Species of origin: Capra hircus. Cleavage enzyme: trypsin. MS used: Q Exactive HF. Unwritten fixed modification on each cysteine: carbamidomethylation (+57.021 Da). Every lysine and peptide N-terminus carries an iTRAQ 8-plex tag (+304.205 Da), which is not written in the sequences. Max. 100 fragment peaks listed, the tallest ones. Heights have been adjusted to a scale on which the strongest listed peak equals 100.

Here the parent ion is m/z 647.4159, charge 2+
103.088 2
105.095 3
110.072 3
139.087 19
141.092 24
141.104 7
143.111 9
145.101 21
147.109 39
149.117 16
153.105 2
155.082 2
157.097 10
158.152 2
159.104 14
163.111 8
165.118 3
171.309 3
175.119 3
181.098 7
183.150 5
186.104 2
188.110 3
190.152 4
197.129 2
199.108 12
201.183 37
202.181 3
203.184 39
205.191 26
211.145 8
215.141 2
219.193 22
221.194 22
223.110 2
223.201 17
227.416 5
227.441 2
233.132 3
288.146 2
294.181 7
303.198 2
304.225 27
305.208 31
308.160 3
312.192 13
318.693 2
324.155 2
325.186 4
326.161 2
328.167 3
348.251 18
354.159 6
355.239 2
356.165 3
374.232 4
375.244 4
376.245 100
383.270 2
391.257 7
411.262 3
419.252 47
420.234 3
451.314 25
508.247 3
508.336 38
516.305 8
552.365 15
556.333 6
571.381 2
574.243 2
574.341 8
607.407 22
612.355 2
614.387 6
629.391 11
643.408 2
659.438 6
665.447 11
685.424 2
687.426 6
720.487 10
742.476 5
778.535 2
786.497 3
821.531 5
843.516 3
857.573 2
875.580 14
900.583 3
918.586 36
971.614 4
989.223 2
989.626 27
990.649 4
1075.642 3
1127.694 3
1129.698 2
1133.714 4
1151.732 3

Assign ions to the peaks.
451.314 (y1), 508.336 (y2), 607.407 (y3), 720.487 (y4), 821.531 (y5), 918.586 (y6), 376.245 (b1), 574.341 (b3), 687.426 (b4), 786.497 (b5), 843.516 (b6), 900.583 (y6-H2O), 556.333 (b3-H2O), 348.251 (a1), 659.438 (a4), 305.208 (tag ion)

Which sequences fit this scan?
APTIVGK
Posterior probability: 0.99
Close rivals: none

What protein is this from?
Dolichyl-diphosphooligosaccharide--protein glycosyltransferase 48 kDa subunit (DDOST, A0A8C2QYS7), residues 207 to 213.

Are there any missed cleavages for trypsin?
No missed cleavages.